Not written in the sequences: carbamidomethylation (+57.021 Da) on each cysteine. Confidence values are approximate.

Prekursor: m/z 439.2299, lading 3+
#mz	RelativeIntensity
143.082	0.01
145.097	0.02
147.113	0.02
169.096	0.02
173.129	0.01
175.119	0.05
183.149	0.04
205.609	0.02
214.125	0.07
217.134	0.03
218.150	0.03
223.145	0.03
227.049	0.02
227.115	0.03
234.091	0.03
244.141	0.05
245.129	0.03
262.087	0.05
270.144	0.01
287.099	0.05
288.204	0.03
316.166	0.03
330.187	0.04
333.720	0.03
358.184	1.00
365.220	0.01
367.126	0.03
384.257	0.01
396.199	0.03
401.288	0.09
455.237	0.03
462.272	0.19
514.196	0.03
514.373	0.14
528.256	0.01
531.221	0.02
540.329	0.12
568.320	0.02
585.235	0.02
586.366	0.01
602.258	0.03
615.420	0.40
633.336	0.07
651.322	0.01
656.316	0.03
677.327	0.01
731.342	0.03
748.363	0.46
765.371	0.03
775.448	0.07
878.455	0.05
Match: SRNPLN[Deamidated]GNPFAK
Match probability: 0.98
Other contenders: nothing close
Formula: C57H90N18O18
Theoretical neutral mass: 1314.6680 Da
Share of listed intensity explained: 61%
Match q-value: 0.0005
Explained peaks: b3 (358.184), y7 (748.363), y4 (462.272), a5 (540.329), y6 (633.336), internal-N[Deamidated]GN (287.099), b2 (244.141), a3 (330.187), internal-PFA (316.166), y2 (218.150), internal-PF (245.129), y7-NH3 (731.342), internal-PF-CO (217.134), b4 (455.237), b2-NH3 (227.115), b5 (568.320), y1 (147.113), y3 (365.220)

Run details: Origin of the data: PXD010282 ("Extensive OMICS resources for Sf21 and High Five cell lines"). Organisms in this study: Spodoptera frugiperda and Trichoplusia ni. Conditions of this sample: strain: High Five; material: cells; extract: tryptic peptides, high pH reversed-phase prefractionated; method: MaxQuant Andromeda peak list, HCD FTMS. Protease used: trypsin. Note that fragments of known charge are reported as if singly charged.